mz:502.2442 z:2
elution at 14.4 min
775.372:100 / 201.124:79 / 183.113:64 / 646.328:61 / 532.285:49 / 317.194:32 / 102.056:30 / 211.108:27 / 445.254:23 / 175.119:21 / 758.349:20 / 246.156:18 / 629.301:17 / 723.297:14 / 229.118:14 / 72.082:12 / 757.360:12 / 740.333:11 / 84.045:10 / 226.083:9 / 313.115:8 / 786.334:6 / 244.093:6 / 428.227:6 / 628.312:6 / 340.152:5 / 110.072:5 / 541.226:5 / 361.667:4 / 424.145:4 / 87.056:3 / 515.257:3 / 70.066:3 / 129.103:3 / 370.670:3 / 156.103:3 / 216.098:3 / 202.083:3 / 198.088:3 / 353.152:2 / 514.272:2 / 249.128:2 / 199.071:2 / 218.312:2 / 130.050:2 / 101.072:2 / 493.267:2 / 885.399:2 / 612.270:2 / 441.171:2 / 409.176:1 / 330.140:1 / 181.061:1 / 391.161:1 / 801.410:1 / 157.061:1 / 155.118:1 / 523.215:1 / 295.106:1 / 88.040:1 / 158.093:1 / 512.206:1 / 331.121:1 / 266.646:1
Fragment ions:
175.119,y1 +R
246.156,y2 +A
317.194,y3 +A
445.254,y4 +Q
532.285,y5 +S
266.646,y5²⁺
646.328,y6 +N
775.372,y7 +E
229.118,b2 +EV
158.093,y1-NH3
428.227,y4-NH3
514.272,y5-H2O
515.257,y5-NH3
628.312,y6-H2O
629.301,y6-NH3
757.360,y7-H2O
758.349,y7-NH3
211.108,b2-H2O
340.152,b3-H2O
541.226,b5-H2O
102.056,a1
201.124,a2
198.088,int SQ-H2O
202.083,int NS
216.098,int SQ
226.083,int EN-H2O
244.093,int EN
330.140,int NSQ
72.082,immonium V
84.045,immonium E-H2O
87.056,immonium N
101.072,immonium Q
Possible identities:
#1 EVENSQAAR (very strong, 99%)
Modifications: none
Chemical formula: C39H66N14O17
Theoretical neutral mass: 1002.4730 Da
Share of listed intensity explained: 78%
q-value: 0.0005
Protein match: Protein FAM204A (FAM204A, Q9H8W3)
Protein positions: 201-209
Neutral mass: 1002.474 Da
Residues the ladder does not order: E1-V2

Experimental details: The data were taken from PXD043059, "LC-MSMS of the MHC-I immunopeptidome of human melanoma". The sample was prepared from Homo sapiens. Sample conditions: extract: MHC class I immunoprecipitated peptides. The peptides were analyzed without enzymatic digestion. The spectra were recorded on orbitrap.